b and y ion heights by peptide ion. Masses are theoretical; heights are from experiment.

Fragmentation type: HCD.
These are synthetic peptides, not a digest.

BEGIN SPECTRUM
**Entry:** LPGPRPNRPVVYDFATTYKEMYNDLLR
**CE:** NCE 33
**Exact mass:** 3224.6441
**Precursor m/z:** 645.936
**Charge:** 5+
(175.119 17) [y1]
(211.144 9) [b2]
(268.166 2) [b3]
(288.203 12) [y2]
(401.287 21) [y3]
(487.937 3) [b13+++]
(516.314 16) [y4]
(591.303 16) [y9++]
(630.357 26) [y5]
(672.834 10) [y10++]
(723.358 17) [y11++]
(731.402 100) [b13++]
(732.415 35) [b7]
(768.071 5) [b20+++]
(773.882 19) [y12++]
(793.420 28) [y6]
(804.936 36) [b14++]
(809.401 8) [y13++]
(840.454 18) [b15++]
(890.978 4) [b16++]
(924.461 28) [y7]
(1023.034 4) [b18++]
(1053.503 36) [y8]
(1181.598 10) [y9]
(1344.662 4) [y10]
END SPECTRUM

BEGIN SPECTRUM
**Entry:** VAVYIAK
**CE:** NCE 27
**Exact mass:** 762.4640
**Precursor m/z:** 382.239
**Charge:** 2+
(147.113 21) [y1]
(171.113 66) [b2]
(218.150 56) [y2]
(270.181 5) [b3]
(297.186 4) [y5++]
(331.234 37) [y3]
(433.245 1) [b4]
(494.297 56) [y4]
(593.366 100) [y5]
(664.403 94) [y6]
END SPECTRUM

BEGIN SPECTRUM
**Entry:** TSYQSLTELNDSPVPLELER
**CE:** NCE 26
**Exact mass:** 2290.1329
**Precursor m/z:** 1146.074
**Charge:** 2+
(175.119 8) [y1]
(304.162 7) [y2]
(352.150 2) [b3]
(417.246 10) [y3]
(480.209 8) [b4]
(546.288 12) [y4]
(567.241 5) [b5]
(659.372 2) [y5]
(680.325 8) [b6]
(756.425 100) [y6]
(781.373 6) [b7]
(855.493 2) [y7]
(910.415 10) [b8]
(952.546 33) [y8]
(970.502 6) [y17++]
(1023.499 11) [b9]
(1039.578 25) [y9]
(1052.034 5) [y18++]
(1137.542 21) [b10]
(1154.605 16) [y10]
(1252.569 7) [b11]
(1268.648 37) [y11]
(1339.601 6) [b12]
(1381.732 17) [y12]
(1510.775 11) [y13]
(1535.722 7) [b14]
(1611.822 12) [y14]
(1724.906 2) [y15]
(1811.938 2) [y16]
END SPECTRUM

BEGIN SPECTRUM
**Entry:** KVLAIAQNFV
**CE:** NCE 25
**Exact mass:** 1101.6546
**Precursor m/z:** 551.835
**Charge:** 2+
(118.086 13) [y1]
(228.171 6) [b2]
(265.155 38) [y2]
(341.255 13) [b3]
(362.739 3) [b7++]
(379.198 16) [y3]
(412.292 18) [b4]
(419.761 18) [b8++]
(493.295 32) [b9++]
(507.256 10) [y4]
(525.376 100) [b5]
(578.293 53) [y5]
(596.413 14) [b6]
(691.377 7) [y6]
(724.472 17) [b7]
(762.414 9) [y7]
(838.515 50) [b8]
(875.499 4) [y8]
(985.583 14) [b9]
END SPECTRUM

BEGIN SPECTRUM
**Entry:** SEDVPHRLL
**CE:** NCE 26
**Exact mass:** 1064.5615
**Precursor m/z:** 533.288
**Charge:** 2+
(132.102 1) [y1]
(217.082 12) [b2]
(245.186 1) [y2]
(269.677 1) [y4++]
(318.203 15) [y5++]
(332.109 57) [b3]
(367.737 7) [y6++]
(401.287 5) [y3]
(411.199 5) [b7++]
(425.251 6) [y7++]
(431.177 9) [b4]
(467.741 5) [b8++]
(489.772 2) [y8++]
(528.230 1) [b5]
(538.346 5) [y4]
(635.399 100) [y5]
(665.289 2) [b6]
(734.467 6) [y6]
(821.390 2) [b7]
(849.494 15) [y7]
(934.474 1) [b8]
END SPECTRUM

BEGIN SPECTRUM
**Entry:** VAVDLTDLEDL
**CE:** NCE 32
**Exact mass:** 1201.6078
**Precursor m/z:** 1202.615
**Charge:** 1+
(132.102 1) [y1]
(171.113 11) [b2]
(247.129 1) [y2]
(270.181 8) [b3]
(376.171 5) [y3]
(385.208 38) [b4]
(489.255 6) [y4]
(498.292 47) [b5]
(599.340 31) [b6]
(604.282 4) [y5]
(705.330 21) [y6]
(714.367 100) [b7]
(818.414 10) [y7]
(827.451 63) [b8]
(933.441 5) [y8]
(956.494 47) [b9]
(1032.510 6) [y9]
(1071.520 45) [b10]
END SPECTRUM

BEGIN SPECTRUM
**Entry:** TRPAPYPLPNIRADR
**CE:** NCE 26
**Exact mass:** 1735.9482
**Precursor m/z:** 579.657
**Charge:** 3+
(175.119 41) [y1]
(258.156 36) [b2]
(262.153 4) [b5++]
(315.688 2) [y5++]
(343.685 2) [b6++]
(392.211 19) [b7++]
(421.236 9) [y7++]
(426.246 4) [b4]
(448.753 3) [b8++]
(526.304 8) [y9++]
(607.836 1) [y10++]
(656.362 18) [y11++]
(686.362 19) [b6]
(688.893 1) [b12++]
(691.881 4) [y12++]
(740.407 100) [y13++]
(781.926 58) [b14++]
(841.464 6) [y7]
(896.499 6) [b8]
END SPECTRUM

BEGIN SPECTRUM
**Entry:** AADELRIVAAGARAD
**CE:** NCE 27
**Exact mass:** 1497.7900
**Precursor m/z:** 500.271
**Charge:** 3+
(134.045 1) [y1]
(143.081 19) [b2]
(181.095 1) [y3++]
(205.082 1) [y2]
(245.124 1) [y5++]
(258.108 5) [b3]
(280.643 4) [y6++]
(316.162 2) [y7++]
(328.672 7) [b6++]
(361.183 1) [y3]
(365.696 1) [y8++]
(385.214 6) [b7++]
(387.151 2) [b4]
(432.220 3) [y4]
(434.748 4) [b8++]
(470.267 3) [b9++]
(489.242 26) [y5]
(500.288 7) [y10++]
(505.785 1) [b10++]
(556.830 15) [y11++]
(560.279 21) [y6]
(621.352 17) [y12++]
(631.316 34) [y7]
(647.865 1) [b13++]
(656.336 9) [b6]
(678.865 100) [y13++]
(714.384 21) [y14++]
(730.384 3) [y8]
(769.420 14) [b7]
(843.468 1) [y9]
(868.489 6) [b8]
(939.526 4) [b9]
(1010.563 1) [b10]
END SPECTRUM

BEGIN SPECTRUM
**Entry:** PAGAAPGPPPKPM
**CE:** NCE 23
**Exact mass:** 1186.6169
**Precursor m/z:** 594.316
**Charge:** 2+
(169.097 17) [b2]
(226.119 9) [b3]
(247.111 76) [y2]
(297.156 27) [b4]
(368.193 81) [b5]
(375.206 1) [y3]
(410.723 6) [y8++]
(446.241 2) [y9++]
(465.246 5) [b6]
(471.264 4) [b11++]
(472.259 4) [y4]
(510.271 2) [y11++]
(519.790 4) [b12++]
(522.267 9) [b7]
(545.789 4) [y12++]
(569.312 5) [y5]
(619.320 6) [b8]
(666.364 14) [y6]
(716.373 5) [b9]
(723.386 6) [y7]
(813.425 1) [b10]
(820.439 100) [y8]
(891.476 18) [y9]
(941.520 51) [b11]
(962.513 3) [y10]
(1019.534 27) [y11]
(1090.571 10) [y12]
END SPECTRUM

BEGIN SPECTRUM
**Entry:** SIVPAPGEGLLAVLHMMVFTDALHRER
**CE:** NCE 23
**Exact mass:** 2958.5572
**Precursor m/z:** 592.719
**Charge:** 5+
(175.119 1) [y1]
(201.123 100) [b2]
(300.192 60) [b3]
(382.200 1) [y9+++]
(391.225 7) [y6++]
(397.245 5) [b4]
(415.223 1) [y10+++]
(448.738 1) [y7++]
(468.282 17) [b5]
(499.262 2) [y8++]
(502.583 1) [y12+++]
(548.270 7) [y13+++]
(565.334 1) [b6]
(572.797 6) [y9++]
(585.964 14) [y14+++]
(618.987 27) [y15+++]
(622.331 14) [y10++]
(642.666 98) [y16+++]
(680.361 89) [y17+++]
(687.851 4) [y11++]
(718.055 8) [y18+++]
(737.063 27) [y19+++]
(751.398 3) [b8]
(753.371 4) [y12++]
(780.077 4) [y20+++]
(799.084 9) [y21+++]
(808.420 12) [b9]
(821.901 5) [y13++]
(831.435 24) [y22+++]
(855.114 3) [y23+++]
(878.443 2) [y14++]
(887.465 1) [y24+++]
(921.504 7) [b10]
(927.977 1) [y15++]
(963.495 1) [y16++]
(1020.037 1) [y17++]
END SPECTRUM